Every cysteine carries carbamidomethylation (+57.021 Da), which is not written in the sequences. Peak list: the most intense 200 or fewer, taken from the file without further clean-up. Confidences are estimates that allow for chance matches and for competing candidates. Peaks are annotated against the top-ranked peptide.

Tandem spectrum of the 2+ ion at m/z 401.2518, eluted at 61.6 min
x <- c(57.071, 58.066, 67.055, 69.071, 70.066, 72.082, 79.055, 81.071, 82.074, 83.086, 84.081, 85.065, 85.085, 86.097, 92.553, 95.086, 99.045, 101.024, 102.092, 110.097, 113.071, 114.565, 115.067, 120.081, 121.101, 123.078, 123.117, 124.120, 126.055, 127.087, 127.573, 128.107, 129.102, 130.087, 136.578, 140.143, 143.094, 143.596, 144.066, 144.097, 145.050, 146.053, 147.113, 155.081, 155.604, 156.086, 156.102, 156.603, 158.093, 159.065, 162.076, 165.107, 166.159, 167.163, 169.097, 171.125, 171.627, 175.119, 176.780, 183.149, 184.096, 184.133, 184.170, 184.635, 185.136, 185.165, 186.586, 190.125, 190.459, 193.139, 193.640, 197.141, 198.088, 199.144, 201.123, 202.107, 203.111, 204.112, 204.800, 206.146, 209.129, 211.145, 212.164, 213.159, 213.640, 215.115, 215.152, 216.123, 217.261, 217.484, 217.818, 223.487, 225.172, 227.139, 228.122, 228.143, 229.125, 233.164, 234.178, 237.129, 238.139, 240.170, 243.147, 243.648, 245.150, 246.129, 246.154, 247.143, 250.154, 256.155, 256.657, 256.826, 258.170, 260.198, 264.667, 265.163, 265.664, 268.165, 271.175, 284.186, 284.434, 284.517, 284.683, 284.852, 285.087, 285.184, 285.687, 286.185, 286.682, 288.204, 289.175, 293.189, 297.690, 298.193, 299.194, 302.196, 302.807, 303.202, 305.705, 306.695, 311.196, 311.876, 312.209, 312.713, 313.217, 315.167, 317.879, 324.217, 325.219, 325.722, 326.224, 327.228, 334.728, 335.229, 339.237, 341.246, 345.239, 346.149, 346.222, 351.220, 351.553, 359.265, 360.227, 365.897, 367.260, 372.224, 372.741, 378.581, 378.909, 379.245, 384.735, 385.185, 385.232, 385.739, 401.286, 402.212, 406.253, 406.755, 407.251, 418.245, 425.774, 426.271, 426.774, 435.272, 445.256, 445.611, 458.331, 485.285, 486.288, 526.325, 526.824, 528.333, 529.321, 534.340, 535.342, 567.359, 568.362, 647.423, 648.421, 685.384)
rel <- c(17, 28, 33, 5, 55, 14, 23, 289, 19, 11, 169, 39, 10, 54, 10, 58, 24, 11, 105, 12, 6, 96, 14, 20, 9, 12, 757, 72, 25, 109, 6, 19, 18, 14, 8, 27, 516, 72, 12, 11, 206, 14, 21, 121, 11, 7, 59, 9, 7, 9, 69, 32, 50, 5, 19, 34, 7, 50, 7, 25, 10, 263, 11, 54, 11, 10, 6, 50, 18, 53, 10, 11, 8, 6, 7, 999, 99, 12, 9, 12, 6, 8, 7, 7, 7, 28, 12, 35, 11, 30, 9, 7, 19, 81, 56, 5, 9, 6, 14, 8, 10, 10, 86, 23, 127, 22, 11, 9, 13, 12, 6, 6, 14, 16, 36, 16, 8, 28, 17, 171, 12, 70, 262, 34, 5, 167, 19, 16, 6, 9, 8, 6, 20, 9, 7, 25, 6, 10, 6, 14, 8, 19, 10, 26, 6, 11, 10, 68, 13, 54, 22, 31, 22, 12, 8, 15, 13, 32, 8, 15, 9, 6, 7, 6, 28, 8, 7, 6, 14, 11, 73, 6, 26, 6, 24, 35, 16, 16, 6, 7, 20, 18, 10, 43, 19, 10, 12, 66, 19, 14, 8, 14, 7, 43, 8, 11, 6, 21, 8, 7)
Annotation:
- immonium P, 70.07
- immonium V, 72.08
- immonium L/I, 86.10
- immonium F, 120.08
- a2, 127.09
- b2, 155.08
- b2 M+1, 156.09
- y1-NH3, 158.09
- y1, 175.12
- a3, 240.17
- b3-H2O, 250.15
- b3, 268.17
- y2-NH3, 271.18
- y2, 288.20
- y5 2+, 324.22
- y6 2+, 372.74
- y3-NH3, 418.25
- y3, 435.27
- y4, 534.34
- y4 M+1, 535.34
- y5, 647.42
- y5 M+1, 648.42
Suggested sequence: GPLVFLR 90%
PTMs: none
Formula: C39H64N10O8
Error: -2.3 ppm
Matched intensity: 9%
Cleavages seen: 6 of 6
From protein: Ribosome-releasing factor 2, mitochondrial (Gfm2, Q8R2Q4)
Taxon: Mus musculus
Measured neutral mass: 800.489 Da
Order taken from the database: none

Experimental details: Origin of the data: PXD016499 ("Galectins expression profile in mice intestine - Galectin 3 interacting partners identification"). Source species: Mus musculus. Sample conditions: strain: C57BL/6; material: jejunum enterocytes. Proteins were subjected to digestion with trypsin. Fragmentation = HCD.